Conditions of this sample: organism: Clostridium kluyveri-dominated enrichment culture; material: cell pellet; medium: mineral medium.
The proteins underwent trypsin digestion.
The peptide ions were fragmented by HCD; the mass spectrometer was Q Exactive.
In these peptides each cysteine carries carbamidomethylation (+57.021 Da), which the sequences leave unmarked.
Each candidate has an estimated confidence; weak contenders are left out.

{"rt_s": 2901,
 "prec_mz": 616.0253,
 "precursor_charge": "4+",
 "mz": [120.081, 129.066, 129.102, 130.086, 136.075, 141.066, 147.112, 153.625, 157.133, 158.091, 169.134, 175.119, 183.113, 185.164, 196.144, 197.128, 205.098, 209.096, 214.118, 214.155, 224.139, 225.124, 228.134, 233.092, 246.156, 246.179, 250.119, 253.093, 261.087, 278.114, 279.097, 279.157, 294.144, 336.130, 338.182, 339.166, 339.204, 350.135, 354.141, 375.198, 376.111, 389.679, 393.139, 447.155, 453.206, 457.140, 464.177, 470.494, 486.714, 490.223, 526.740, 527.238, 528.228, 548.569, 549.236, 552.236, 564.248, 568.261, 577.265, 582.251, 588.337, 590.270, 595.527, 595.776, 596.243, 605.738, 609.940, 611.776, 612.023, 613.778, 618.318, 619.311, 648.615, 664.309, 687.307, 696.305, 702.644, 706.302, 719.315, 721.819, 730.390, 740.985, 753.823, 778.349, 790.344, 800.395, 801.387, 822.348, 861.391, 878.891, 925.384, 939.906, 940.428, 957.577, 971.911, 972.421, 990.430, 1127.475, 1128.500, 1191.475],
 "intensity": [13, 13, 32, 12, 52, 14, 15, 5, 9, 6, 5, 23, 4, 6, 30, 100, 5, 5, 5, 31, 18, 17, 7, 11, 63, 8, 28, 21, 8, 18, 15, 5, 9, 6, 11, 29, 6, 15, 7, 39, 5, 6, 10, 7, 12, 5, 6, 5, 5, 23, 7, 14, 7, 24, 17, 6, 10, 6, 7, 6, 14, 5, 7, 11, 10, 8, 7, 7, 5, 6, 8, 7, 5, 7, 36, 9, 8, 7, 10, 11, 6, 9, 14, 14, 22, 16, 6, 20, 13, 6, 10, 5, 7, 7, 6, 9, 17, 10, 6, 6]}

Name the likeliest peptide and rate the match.
QLNYDAIHDTVHEM[Oxidation]CKDEAR
Chance of being right: 99%
Next best: none close

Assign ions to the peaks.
{"y2": 246.156, "imm Y": 136.075, "y3": 375.198, "b6-18": 687.307, "a2": 214.155, "b3-17": 339.166, "internal NY-28": 250.119, "y13^3+": 548.569, "y1": 175.119, "y4": 490.223, "y13-64^2+": 790.344, "internal HD": 253.093, "y13^2+": 822.348, "internal NY": 278.114, "b2-18": 224.139, "b2-17": 225.124, "y8-64": 990.430, "b7-18": 800.395, "internal YDA": 350.135, "internal YD": 279.097, "y6": 778.349, "b9-17^2+": 527.238, "y12^2+": 753.823, "y7-64": 861.391, "internal HDTV": 453.206, "y12-64^2+": 721.819, "b3-18": 338.182, "y9^2+": 596.243, "y7": 925.384, "internal NYD": 393.139, "y9-64^2+": 564.248, "y11^2+": 696.305, "y16^2+ 13C": 972.421, "y5": 618.318, "y17^3+": 702.644, "y11-64^2+": 664.309, "y15^3+": 609.940, "internal LN": 228.134, "internal HDT": 354.141, "b10-18^2+": 577.265, "precursor-17^4+": 611.776, "b9-18^2+": 526.740, "y16^2+": 971.911, "y6^2+": 389.679, "y14^2+": 878.891, "internal NYDA": 464.177, "internal HDT-18": 336.130, "y9": 1191.475, "y1-17": 158.091, "precursor-17^4+ 13C": 612.023}

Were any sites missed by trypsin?
Missed sites: 1, after K16.

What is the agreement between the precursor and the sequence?
Since the calculated m/z is 616.0272, the error works out to -3.1 ppm.

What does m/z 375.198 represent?
Identity of m/z 375.198: y3 - the last 3 residues (EAR), charge 1+.

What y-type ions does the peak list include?
y1, y2, y3, y4, y5, y6, y7, y9, y11, y12, y13, y14, y15, y16 and y17.